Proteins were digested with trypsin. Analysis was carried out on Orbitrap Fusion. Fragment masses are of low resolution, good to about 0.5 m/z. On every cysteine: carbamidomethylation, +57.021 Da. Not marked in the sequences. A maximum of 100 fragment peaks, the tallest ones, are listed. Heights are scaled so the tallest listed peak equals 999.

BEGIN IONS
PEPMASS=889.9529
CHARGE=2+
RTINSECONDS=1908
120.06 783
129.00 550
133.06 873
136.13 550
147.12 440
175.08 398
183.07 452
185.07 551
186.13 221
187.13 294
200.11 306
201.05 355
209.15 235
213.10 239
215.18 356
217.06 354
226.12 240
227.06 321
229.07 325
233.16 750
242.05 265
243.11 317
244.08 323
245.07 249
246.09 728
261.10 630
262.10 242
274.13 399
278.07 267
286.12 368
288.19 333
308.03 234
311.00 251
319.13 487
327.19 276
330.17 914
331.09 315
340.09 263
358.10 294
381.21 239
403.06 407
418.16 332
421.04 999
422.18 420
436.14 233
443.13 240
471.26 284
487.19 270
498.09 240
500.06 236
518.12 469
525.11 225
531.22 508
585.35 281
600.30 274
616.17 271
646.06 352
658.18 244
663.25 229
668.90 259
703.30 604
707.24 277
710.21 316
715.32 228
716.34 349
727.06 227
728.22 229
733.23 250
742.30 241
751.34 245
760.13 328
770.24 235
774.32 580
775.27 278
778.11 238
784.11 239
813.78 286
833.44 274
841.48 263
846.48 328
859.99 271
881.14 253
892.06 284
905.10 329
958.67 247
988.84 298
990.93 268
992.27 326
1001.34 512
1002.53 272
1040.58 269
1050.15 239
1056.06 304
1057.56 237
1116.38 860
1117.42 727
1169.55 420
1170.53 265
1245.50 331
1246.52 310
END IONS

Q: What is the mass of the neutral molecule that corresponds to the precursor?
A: Neutral mass: 1777.891 Da; formula: (m/z − 1.00728) × 2.

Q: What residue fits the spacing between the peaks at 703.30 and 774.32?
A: It works out to 71.02, which fits alanine (A) (residue mass 71.04).

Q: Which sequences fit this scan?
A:
- LFCLEDINAGDLVTAK (confidence 99%)

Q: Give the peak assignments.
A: 421.04 [b3+], 1116.38 [y11+], 120.06 [immonium F], 233.16 [a2+], 1117.42 [y11+ 13C], 261.10 [b2+], 703.30 [y7+], 774.32 [y8+], 129.00 [y1-H2O+], 1001.34 [y10+], 531.22 [y5+], 319.13 [y3+], 147.12 [y1+], 403.06 [b3-H2O+], 418.16 [y4+], 1245.50 [y12+], 1246.52 [y12+ 13C], 775.27 [y8+ 13C], 833.44 [y15++], 1002.53 [y10+ 13C], 881.14 [prec-H2O++], 778.11 [b6+], 663.25 [b5+]

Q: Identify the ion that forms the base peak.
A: The ion at m/z 421.04 is b3+, corresponding to the first 3 residues (LFC), charge 1+.

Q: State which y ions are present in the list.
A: y1, y3, y4, y5, y7, y8, y10, y11, y12 and y15.

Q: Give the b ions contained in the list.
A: b2, b3, b5 and b6.